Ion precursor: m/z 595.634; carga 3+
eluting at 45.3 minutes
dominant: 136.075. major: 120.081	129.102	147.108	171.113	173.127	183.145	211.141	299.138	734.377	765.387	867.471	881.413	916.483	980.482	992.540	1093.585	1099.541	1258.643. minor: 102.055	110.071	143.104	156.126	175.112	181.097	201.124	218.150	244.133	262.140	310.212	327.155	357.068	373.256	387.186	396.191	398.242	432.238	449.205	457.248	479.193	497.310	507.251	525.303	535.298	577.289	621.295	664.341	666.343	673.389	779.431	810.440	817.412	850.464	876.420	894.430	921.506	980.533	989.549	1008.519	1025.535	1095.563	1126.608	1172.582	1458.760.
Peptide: YYSIYDIGHDAVGLAK
Assignment confidence: 99%
PTMs: none; Chemical formula: C83H121N19O25; Calculated monoisotopic mass: 1783.8781 Da; Cleavages seen: 6 of 15; Order not shown by the fragments: S3-I4, Y5-I7, D10-L14, A15-K16
Fragment matches:
218.15  y2 +AK
673.39  y7
810.44  y8 +H
867.47  y9 +G
1258.64  y12 +YDI
1458.76  y14 +SI
129.10  y1-H2O
201.12  y2-NH3
299.14  a2
449.21  internal-YDIG
110.07  immonium H
136.08  immonium Y

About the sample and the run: Enzyme: trypsin.